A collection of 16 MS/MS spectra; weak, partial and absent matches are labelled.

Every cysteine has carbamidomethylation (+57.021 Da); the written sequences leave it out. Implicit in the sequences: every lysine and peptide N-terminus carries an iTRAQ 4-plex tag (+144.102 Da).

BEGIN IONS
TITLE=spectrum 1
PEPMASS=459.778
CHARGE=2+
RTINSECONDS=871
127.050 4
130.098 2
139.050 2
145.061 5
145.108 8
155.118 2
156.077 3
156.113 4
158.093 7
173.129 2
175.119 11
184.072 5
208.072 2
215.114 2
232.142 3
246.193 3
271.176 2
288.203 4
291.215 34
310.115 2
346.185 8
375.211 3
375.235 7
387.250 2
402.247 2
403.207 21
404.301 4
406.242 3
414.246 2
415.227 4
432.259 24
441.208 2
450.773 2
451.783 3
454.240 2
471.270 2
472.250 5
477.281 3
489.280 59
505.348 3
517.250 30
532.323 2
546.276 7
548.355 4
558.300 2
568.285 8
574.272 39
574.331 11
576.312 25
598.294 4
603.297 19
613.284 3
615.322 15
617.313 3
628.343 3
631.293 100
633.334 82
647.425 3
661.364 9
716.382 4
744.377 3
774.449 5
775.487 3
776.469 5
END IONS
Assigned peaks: none
Possible sequences: no confident match

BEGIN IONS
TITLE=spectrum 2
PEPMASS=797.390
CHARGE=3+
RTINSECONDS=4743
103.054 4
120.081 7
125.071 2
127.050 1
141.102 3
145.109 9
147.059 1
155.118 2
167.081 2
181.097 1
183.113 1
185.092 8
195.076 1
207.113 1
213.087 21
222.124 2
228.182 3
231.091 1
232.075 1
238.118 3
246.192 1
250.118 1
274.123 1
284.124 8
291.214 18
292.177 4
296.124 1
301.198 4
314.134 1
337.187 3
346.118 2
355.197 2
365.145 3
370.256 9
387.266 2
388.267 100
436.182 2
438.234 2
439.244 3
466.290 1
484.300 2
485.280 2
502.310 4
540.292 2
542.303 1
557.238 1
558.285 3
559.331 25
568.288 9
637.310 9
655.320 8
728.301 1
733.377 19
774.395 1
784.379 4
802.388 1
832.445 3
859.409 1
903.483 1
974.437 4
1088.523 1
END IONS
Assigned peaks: none
Possible sequences: no peptide assigned

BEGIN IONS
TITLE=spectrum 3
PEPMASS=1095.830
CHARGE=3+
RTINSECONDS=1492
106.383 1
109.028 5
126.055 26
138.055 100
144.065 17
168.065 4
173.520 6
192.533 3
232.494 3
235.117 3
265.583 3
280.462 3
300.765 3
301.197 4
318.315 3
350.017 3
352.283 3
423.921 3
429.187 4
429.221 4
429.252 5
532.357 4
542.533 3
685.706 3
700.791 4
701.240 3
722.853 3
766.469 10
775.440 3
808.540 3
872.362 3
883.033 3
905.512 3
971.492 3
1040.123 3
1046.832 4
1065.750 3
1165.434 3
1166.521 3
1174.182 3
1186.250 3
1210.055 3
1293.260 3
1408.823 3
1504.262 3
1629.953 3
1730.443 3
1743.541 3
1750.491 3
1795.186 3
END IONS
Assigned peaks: none
Possible sequences: not identified

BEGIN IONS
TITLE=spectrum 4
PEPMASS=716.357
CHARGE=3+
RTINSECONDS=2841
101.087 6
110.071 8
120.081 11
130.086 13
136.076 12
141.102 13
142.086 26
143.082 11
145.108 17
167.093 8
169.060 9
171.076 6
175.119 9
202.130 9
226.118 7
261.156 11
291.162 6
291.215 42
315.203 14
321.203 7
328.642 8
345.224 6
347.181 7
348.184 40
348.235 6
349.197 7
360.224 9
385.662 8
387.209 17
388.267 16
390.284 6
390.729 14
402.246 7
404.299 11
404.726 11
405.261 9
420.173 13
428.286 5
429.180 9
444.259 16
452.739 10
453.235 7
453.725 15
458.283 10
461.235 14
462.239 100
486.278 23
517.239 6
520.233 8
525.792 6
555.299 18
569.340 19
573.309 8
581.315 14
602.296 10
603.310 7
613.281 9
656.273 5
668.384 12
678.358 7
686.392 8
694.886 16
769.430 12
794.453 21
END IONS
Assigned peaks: none
Possible sequences: no reliable match

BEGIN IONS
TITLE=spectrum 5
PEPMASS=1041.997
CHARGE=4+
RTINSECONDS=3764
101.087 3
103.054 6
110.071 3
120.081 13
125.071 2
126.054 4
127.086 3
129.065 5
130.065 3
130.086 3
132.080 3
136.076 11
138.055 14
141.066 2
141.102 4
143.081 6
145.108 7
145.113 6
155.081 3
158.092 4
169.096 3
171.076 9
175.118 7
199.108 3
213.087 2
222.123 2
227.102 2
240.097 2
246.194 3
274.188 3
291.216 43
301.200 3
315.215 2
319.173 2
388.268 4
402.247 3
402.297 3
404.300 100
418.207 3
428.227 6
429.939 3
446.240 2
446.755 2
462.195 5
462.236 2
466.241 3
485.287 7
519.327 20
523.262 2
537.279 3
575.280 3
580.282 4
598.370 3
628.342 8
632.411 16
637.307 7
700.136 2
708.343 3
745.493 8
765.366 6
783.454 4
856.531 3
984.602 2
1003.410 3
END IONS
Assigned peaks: none
Possible sequences: unassigned

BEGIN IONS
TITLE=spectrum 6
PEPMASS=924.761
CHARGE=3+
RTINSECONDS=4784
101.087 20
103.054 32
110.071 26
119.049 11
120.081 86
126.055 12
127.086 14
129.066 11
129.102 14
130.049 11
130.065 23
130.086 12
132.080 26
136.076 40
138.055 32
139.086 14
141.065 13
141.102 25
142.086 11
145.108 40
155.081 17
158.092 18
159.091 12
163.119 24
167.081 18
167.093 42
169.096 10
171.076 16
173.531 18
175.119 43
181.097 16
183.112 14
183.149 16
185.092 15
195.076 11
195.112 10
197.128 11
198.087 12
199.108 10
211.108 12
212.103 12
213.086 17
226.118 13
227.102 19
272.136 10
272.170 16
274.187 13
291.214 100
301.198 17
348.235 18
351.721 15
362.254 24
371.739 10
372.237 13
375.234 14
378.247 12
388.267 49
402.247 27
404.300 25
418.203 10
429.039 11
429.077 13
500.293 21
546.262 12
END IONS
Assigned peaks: none
Possible sequences: none found

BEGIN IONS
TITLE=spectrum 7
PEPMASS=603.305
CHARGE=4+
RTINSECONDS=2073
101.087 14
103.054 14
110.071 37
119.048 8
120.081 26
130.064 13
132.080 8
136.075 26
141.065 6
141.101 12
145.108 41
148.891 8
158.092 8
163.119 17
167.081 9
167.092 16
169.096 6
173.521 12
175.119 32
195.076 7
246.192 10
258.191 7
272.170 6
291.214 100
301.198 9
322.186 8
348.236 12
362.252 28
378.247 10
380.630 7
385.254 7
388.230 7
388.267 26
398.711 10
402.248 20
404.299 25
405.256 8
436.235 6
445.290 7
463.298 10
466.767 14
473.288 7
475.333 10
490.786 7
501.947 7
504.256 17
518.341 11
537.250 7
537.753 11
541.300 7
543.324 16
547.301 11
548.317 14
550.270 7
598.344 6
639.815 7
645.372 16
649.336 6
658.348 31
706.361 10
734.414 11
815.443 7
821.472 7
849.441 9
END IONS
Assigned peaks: none
Possible sequences: unknown

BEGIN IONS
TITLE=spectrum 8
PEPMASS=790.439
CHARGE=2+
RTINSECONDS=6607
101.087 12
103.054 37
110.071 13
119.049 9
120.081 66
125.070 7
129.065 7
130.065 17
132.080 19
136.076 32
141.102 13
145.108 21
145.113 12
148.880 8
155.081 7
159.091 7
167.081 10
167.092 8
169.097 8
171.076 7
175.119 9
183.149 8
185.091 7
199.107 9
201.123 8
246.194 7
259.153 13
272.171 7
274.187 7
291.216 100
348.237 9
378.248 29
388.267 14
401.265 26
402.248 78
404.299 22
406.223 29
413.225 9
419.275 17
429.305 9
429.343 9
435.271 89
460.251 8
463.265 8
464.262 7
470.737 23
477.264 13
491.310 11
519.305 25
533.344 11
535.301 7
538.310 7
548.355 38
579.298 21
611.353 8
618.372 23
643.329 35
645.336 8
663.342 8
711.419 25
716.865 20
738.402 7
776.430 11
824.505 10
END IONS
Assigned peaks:
120.081  F immonium
159.091  W immonium
259.153  b1
274.187  y1-NH3
291.216  y1
401.265  y2-H2O
402.248  y2-NH3
406.223  b2
419.275  y2
491.310  a3
519.305  b3
618.372  b4
645.336  y4-H2O
663.342  y4
776.430  y5
Possible sequences: {"NFIVWLEDQK": 0.95}
Formula: C69[13C]6H114N16[15N]2O19
Share of listed intensity explained: 37%
Protein: RNA transcription, translation and transport factor protein (RTRAF, Q9Y224)

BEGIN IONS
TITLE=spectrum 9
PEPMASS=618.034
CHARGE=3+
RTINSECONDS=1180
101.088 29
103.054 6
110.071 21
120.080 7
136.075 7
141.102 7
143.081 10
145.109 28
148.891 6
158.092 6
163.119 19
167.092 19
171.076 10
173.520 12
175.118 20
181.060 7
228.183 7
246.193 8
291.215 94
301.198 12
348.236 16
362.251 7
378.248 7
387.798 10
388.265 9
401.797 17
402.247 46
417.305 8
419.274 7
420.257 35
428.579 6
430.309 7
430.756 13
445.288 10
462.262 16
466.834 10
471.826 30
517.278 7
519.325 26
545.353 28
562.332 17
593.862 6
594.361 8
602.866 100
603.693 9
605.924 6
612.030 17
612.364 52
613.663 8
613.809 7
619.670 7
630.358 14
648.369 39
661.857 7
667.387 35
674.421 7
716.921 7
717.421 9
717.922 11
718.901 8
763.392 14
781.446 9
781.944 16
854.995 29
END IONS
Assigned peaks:
145.109  intact tag
291.215  y1
401.797  b3^2+
402.247  y2-H2O
417.305  b1
420.257  y2
430.309  b4^2+
471.826  b5-H2O^2+
519.325  y3
545.353  b6^2+
593.862  b7-H2O^2+
594.361  b7-H2O^2+ 13C
602.866  b7^2+
612.030  p-H2O^3+
612.364  p-NH3^3+
630.358  y4-H2O
648.369  y4
661.857  y9^2+
667.387  b8^2+
716.921  b9^2+
717.421  b9^2+ 13C
717.922  b9^2+ 13C2
763.392  y5
781.446  b10^2+
781.944  b10^2+ 13C
Possible sequences: {"KLKGTEDEVEK": 0.98}
Formula: C70[13C]12H142N18[15N]4O25
Share of listed intensity explained: 61%
Protein: Tropomyosin beta chain (TPM2, P07951)

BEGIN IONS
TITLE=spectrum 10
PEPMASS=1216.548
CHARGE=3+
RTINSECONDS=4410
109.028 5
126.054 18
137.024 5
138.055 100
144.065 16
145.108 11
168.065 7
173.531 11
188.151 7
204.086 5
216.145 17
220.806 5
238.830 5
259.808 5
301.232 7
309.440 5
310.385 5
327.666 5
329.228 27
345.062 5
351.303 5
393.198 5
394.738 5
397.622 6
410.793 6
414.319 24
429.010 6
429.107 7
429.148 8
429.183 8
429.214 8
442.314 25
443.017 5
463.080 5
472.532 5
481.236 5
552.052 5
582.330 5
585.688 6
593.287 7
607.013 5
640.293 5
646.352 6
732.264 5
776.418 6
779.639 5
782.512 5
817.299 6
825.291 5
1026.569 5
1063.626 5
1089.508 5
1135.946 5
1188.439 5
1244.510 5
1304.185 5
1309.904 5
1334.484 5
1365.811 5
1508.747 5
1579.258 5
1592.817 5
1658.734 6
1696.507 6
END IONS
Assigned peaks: none
Possible sequences: no confident match

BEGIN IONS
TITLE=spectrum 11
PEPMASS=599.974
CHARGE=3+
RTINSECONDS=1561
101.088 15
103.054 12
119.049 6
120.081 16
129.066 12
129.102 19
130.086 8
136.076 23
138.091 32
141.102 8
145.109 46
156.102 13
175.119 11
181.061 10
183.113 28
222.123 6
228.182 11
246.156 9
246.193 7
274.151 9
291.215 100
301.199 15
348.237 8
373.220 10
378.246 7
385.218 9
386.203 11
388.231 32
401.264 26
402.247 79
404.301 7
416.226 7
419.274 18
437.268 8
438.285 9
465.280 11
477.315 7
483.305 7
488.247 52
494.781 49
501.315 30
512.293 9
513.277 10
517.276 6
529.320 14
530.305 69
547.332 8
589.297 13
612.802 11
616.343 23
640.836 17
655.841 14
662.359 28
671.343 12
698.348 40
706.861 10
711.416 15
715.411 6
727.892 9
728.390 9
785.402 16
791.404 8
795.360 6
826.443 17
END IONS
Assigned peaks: none
Possible sequences: not identified

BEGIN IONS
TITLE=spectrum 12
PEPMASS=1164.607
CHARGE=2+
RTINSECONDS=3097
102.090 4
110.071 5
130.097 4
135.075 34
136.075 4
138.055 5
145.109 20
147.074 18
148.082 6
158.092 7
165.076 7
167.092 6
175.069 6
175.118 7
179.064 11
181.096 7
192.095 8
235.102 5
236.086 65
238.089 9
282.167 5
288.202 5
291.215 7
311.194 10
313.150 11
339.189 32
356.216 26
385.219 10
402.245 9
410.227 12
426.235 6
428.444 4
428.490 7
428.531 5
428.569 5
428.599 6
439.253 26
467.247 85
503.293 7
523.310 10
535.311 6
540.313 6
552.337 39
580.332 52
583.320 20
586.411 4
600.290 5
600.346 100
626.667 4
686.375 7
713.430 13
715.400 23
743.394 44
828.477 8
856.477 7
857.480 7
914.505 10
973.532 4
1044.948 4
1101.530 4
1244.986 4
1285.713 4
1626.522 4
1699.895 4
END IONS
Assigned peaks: none
Possible sequences: not identified

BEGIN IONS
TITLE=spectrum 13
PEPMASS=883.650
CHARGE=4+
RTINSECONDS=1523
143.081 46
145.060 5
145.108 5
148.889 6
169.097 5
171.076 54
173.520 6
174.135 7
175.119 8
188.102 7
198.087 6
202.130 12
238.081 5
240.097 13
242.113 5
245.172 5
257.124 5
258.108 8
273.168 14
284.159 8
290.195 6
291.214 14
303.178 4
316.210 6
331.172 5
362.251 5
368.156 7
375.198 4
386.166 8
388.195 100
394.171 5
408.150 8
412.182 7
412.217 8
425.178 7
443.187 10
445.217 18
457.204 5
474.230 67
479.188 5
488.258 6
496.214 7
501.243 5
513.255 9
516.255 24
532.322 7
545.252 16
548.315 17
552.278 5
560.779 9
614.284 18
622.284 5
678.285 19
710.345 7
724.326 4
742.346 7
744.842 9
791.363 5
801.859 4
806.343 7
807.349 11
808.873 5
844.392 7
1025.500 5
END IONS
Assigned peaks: none
Possible sequences: none found

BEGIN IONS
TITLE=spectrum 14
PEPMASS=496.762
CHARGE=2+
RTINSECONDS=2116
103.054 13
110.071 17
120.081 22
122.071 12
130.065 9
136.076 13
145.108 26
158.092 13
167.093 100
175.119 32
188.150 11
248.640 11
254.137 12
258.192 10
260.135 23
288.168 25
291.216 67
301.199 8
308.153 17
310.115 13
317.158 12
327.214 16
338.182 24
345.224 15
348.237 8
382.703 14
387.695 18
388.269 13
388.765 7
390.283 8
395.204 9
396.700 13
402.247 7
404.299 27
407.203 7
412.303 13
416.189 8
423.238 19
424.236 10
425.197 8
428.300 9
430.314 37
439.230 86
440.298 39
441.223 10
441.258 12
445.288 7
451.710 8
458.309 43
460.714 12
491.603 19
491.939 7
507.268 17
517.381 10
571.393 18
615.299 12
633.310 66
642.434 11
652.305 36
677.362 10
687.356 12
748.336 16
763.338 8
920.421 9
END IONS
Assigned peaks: none
Possible sequences: none found

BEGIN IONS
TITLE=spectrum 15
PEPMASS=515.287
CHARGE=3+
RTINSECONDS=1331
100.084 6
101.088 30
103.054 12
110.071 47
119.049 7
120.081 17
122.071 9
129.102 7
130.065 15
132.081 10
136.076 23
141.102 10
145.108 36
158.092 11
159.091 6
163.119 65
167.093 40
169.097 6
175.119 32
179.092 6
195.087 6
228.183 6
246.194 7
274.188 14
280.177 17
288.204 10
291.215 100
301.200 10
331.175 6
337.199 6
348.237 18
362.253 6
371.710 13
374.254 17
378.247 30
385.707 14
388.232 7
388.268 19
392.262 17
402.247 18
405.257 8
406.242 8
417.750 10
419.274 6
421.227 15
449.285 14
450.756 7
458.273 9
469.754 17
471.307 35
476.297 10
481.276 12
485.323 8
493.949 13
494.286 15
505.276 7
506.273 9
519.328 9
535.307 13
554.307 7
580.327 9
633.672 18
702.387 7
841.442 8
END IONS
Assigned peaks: none
Possible sequences: unassigned

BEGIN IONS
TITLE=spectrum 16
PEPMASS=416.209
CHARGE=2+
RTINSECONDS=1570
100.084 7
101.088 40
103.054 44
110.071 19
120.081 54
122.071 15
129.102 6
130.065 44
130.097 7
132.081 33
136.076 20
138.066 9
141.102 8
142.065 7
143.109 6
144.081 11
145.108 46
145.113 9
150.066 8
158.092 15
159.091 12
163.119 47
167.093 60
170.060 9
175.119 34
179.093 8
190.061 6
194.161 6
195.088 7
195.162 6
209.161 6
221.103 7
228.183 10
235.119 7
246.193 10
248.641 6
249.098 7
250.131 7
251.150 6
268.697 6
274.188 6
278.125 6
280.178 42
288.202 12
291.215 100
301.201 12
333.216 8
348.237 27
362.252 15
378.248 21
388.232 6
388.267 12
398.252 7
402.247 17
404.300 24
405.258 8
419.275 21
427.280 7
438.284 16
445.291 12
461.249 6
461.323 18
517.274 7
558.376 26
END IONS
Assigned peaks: none
Possible sequences: no peptide assigned

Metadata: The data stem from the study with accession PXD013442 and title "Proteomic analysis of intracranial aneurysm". Sample species: Homo sapiens. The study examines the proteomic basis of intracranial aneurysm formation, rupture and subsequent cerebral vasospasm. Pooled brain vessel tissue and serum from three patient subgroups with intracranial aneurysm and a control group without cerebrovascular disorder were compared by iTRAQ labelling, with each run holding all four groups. Experimental condition: material: brain vessel tissue; groups in itraq mix: control and three intracranial aneurysm subgroups (pooled). Proteolysis was carried out with trypsin. Instrument: LTQ Orbitrap; fragmentation: HCD.